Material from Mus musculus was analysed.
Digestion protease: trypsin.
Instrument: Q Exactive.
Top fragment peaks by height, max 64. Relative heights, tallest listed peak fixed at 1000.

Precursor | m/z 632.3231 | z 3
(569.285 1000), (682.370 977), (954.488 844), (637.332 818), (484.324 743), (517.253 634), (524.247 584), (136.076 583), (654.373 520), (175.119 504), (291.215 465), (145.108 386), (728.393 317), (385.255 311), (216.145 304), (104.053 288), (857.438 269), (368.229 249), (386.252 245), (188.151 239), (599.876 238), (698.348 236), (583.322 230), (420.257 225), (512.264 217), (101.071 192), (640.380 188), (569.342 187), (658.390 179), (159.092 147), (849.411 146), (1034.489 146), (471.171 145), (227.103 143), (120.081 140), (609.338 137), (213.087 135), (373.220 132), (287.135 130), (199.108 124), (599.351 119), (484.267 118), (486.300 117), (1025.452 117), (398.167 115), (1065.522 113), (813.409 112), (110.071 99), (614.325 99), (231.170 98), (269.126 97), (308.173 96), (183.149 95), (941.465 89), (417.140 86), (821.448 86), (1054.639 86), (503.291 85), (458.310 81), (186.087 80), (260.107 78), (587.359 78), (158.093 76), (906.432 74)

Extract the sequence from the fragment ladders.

A neutral mass of 1893.947 Da follows from the precursor at m/z 632.3231 with charge 3+.

y series, read from the C-terminus, starting from water plus a proton (19.018):
y1 175.119: +156.101 = R
y3 385.255: +210.136 = a gap, perhaps L/I + P
y4 484.324: +99.069 = V
y5 599.351: +115.027 = D
y6 728.393: +129.042 = E
y7 857.438: +129.045 = E
y8 954.488: +97.050 = P
Last y ion to MH+: 940.47 = a gap (residues unknown)

Here is the b series, read from the N-terminus and starting from a proton (1.007):
b1 308.173: +307.166 = Y with the terminal +144.10
b3 512.264: +204.091 = a gap, perhaps F + G
b4 569.285: +57.021 = G
b5 682.370: +113.085 = L/I
b6 813.409: +131.039 = M
b7 941.465: +128.056 = Q

Combined: [iTRAQ4plex]-Y<204.091>GLMQPEEDV<210.136>R. These steps give only the mass of each gap. Read L as L or I.

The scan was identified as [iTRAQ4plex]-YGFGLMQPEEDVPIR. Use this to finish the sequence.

The gap of 204.091 is GF, calculated 204.090.
The gap of 210.136 is PI, calculated 210.137.
Peptide mass: 1893.942 Da (calculated).

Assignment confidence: 0.99
Peak identities:
569.285,b4+
682.370,b5+
954.488,y8+
484.324,y4+
136.076,Y immonium
654.373,a5+
175.119,y1+
145.108,whole tag
728.393,y6+
385.255,y3+
104.053,M immonium
857.438,y7+
368.229,y3-NH3+
512.264,b3+
101.071,Q immonium
471.171,PEED internal
227.103,PE internal
120.081,F immonium
199.108,PE-CO internal
599.351,y5+
484.267,a3+
1065.522,y9-NH3+
813.409,b6+
308.173,b1+
941.465,b7+
260.107,MQ internal
158.093,y1-NH3+